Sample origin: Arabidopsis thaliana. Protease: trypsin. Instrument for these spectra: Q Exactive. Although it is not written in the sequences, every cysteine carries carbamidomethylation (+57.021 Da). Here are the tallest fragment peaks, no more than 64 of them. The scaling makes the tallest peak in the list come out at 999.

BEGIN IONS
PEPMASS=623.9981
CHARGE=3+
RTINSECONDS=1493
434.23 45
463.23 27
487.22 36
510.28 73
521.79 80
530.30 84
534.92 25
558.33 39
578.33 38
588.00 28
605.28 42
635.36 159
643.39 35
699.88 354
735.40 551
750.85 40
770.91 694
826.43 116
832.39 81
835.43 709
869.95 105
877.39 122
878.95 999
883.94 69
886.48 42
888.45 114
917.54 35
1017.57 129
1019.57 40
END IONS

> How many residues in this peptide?
A total of 17 residues.

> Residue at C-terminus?
Arginine, symbol R.

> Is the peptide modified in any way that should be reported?
Modifications to report: none.

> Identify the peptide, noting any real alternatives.
1. LSEAAENLREQAAVNVR [99%]

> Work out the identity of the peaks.
878.95 -> y(16)^2, 835.43 -> y(15)^2, 770.91 -> y(14)^2, 735.40 -> y(13)^2, 699.88 -> y(12)^2, 635.36 -> y(11)^2, 826.43 -> y(15)-H2O^2, 869.95 -> y(16)-H2O^2, 521.79 -> y(9)^2, 886.48 -> y(8), 558.33 -> y(5)

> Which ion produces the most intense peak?
m/z 878.95 is assigned as y(16)^2, that is, the last 16 residues (SEAAENLREQAAVNVR), charge 2+.